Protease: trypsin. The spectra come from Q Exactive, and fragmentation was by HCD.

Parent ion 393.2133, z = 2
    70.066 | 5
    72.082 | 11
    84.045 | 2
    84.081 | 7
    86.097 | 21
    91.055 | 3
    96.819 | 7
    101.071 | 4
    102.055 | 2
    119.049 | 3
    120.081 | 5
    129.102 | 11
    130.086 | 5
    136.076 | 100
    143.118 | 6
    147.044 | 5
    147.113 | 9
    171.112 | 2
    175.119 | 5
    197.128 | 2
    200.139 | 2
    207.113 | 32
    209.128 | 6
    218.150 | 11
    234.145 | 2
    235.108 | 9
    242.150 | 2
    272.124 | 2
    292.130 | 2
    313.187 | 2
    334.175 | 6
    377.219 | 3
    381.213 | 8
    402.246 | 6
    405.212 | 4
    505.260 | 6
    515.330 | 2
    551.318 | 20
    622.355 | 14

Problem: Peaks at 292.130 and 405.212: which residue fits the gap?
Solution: Observed difference: 113.082. Matching residue: leucine or isoleucine (L/I). Residue mass: 113.084.

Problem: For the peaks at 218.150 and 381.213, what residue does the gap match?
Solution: The step is 163.063; tyrosine (Y) has residue mass 163.063 and matches it.

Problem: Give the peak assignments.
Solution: 147.113 y1; 218.150 y2; 381.213 y3; 551.318 y5; 622.355 y6; 235.108 b2; 292.130 b3; 405.212 b4; 129.102 y1-18; 130.086 y1-17; 200.139 y2-18; 207.113 a2; 377.219 a4; 143.118 internal GL-28; 171.112 internal GL; 242.150 internal AGL; 334.175 internal GLY; 84.081 imm(K-17); 86.097 imm(L/I); 136.076 imm(Y)

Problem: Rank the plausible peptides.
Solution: {"YAGLYAK": "99%"}

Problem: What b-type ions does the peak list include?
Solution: b2, b3 and b4.

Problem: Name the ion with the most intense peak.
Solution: The ion observed at m/z 136.076 is imm(Y). It represents the immonium ion of tyrosine.

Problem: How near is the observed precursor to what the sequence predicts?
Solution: Calculation gives m/z 393.2132, hence an error of +0.1 ppm.

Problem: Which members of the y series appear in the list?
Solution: y1, y2, y3, y5 and y6.